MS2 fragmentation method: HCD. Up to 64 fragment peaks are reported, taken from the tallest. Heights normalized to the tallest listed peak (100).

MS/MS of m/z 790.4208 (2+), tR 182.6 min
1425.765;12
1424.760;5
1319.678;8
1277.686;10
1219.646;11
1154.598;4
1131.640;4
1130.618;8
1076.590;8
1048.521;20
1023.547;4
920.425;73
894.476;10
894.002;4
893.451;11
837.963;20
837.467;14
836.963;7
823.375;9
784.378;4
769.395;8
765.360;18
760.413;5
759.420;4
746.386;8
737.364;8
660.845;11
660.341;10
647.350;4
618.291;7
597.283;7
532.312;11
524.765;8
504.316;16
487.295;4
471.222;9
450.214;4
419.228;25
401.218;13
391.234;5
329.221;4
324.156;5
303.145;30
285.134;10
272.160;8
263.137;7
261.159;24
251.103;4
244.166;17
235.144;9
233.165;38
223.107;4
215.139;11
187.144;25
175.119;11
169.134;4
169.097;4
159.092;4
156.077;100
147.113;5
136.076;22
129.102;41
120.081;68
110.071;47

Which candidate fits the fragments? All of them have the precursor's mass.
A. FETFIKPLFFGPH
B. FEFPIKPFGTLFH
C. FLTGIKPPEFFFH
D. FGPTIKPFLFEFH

Candidate C. Count the b and y ions that match: 2 for A, 4 for B, 16 for C and 4 for D.

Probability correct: 99%
Interpreted peaks:
110.071: imm H
120.081: imm F
156.077: y1
187.144: LT-CO internal
215.139: LT internal
233.165: a2
261.159: b2
272.160: LTG internal
285.134: y2-H2O
303.145: y2
324.156: PPE internal
391.234: a4
401.218: b4-H2O
419.228: b4
450.214: y3
471.222: PPEF internal
504.316: a5
524.765: y8²⁺
532.312: b5
597.283: y4
618.291: PPEFF internal
660.341: y11²⁺
660.845: y11²⁺ 13C
765.360: PPEFFF internal
823.375: y6
920.425: y7
1048.521: y8
1130.618: b10
1277.686: b11
1319.678: y11
1424.760: b12